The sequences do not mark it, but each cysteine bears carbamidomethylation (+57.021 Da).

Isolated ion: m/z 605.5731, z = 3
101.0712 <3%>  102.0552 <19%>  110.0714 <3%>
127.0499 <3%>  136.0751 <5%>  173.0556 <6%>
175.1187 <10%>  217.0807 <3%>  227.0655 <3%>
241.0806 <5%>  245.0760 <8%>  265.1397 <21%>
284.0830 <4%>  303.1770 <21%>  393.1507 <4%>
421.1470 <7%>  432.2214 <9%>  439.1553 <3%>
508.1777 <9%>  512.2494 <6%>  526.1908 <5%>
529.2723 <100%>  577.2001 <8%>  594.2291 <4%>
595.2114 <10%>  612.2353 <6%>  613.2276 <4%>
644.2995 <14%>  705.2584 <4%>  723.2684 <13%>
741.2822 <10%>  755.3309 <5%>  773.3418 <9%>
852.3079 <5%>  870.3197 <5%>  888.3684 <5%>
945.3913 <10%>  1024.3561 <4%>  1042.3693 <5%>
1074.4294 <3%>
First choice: EGDHSSQEGDEDPEQR
Estimated probability: 99%
Modified residues: none
Calculated monoisotopic mass: 1813.6987 Da
Precursor mass error: -0.7 ppm
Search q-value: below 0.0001
Protein match: Histidine-rich calcium-binding protein (Hrc, Q9WVE4)
Residues: 523-538
Protein's organism: Mus musculus
Measured neutral mass: 1813.697 Da
Residues the ladder does not order: E1-H4, S6-Q7
Labelled peaks: y1 +R at 175.12 | y2 +Q at 303.18 | y3 +E at 432.22 | y4 +P at 529.27 | y4 2+ at 265.14 | y5 +D at 644.30 | y6 +E at 773.34 | y7 +D at 888.37 | y8 +G at 945.39 | y9 +E at 1074.43 | b4 at 439.16 | b5 +S at 526.19 | b7 +SQ at 741.28 | b8 +E at 870.32 | b10 +GD at 1042.37 | y4-NH3 at 512.25 | y6-H2O at 755.33 | b4-H2O at 421.15 | b5-H2O at 508.18 | b6-H2O at 595.21 | b7-H2O at 723.27 | b8-H2O at 852.31 | b10-H2O at 1024.36 | b11-H2O 2+ at 577.20 | a1 at 102.06 | GD internal at 173.06 | DE-CO internal at 217.08 | DE-H2O internal at 227.07 | DE internal at 245.08 | Imm-Q at 101.07 | Imm-H at 110.07

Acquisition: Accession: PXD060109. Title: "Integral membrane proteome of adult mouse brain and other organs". The sample under study is from Mus musculus. The sample: genotype: wild type; material: heart; extract: integral membrane fraction (carbonate-extracted); time: adult. Protein digestion was performed with trypsin.